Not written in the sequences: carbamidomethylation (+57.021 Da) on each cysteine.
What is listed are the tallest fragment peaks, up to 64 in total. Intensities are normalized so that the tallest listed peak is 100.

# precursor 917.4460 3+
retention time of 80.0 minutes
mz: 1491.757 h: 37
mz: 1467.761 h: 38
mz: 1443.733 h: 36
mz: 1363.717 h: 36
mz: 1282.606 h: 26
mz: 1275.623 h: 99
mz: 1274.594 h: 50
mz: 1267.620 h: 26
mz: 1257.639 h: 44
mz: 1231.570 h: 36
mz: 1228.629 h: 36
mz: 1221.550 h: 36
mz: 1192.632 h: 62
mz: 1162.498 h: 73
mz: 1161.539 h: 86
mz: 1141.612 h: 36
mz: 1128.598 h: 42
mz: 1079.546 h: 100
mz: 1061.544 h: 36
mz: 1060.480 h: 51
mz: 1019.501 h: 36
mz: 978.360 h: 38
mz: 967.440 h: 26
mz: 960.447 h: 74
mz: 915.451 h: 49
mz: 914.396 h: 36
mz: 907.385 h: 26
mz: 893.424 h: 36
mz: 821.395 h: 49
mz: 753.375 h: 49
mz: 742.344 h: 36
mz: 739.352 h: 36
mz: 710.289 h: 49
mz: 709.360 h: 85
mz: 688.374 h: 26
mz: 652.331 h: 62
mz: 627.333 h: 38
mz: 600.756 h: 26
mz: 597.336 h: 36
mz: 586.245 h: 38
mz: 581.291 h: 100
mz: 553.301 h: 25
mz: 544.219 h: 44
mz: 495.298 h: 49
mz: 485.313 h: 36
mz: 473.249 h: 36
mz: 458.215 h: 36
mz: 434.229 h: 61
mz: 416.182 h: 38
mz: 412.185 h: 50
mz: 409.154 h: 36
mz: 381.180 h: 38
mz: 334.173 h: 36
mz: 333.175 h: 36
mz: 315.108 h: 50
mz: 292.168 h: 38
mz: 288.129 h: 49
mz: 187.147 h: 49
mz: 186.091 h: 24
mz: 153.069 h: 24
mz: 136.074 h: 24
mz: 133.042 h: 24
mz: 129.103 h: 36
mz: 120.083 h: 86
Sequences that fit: {"YKPETSEITAENIITFCTAFTEGK": "90%"}
Cleavages seen: 9 of 23
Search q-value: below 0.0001
Ions assigned: 120.08 -> F immonium, 129.10 -> y1-H2O, 133.04 -> C(cam) immonium, 136.07 -> Y immonium, 292.17 -> b2, 333.18 -> y3, 409.15 -> int(TFC), 434.23 -> y4, 581.29 -> y5, 652.33 -> y6, 753.38 -> y7, 893.42 -> y16-NH3++, 1060.48 -> y9, 1161.54 -> y10, 1221.55 -> y22-NH3++, 1231.57 -> b11-H2O, 1274.59 -> y11

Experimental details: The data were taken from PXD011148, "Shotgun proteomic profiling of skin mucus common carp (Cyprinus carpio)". The sample under study is from Cyprinus carpio. Experimental condition: material: skin mucus; treatment: Ichthyophthirius multifiliis exposure by cohabitation; time: 9 days post-exposure; group: exposed 9 days. Digestion: trypsin. MS used: TripleTOF 5600.